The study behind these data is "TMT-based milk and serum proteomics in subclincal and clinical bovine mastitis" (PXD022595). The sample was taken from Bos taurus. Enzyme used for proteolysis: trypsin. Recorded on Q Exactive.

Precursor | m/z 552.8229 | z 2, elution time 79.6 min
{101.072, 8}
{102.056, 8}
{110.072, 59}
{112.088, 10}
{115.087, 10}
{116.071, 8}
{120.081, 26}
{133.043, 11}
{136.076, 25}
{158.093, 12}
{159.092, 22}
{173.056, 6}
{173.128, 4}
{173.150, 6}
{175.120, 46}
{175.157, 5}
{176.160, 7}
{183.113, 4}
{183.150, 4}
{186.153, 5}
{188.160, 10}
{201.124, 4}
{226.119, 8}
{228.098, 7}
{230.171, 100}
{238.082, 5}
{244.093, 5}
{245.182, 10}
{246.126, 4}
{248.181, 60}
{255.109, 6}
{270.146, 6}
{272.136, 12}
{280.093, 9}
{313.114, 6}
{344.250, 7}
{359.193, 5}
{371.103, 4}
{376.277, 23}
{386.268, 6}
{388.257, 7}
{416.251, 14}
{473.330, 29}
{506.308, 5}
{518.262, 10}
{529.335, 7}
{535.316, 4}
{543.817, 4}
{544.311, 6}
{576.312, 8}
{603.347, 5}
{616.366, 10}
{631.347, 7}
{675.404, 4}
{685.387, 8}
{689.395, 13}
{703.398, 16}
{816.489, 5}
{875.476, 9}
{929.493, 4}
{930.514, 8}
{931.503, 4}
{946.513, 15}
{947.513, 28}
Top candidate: [+229.1629]-WLSSLNR
Match probability: 99%
Elemental formula: C47[13C]4H82N13[15N]O13; Theoretical neutral mass: 1103.6290 Da; Backbone bonds with an ion: 6 of 6; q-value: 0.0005; Protein match: Coagulation factor XII (F12, P98140); Protein positions: 362-368; Protein's organism: Bos taurus
Fragment assignments:
  175.120 y1
  576.312 y5
  689.395 y6
  416.251 b1
  529.335 b2
  616.366 b3
  703.398 b4
  816.489 b5
  158.093 y1-NH3
  272.136 y2-NH3
  685.387 b4-H2O
  388.257 a1
  675.404 a4
  543.817 precursor-H2O++
  544.311 precursor-NH3++
  112.088 R-NH3 immonium
  159.092 W immonium
  230.171 intact tag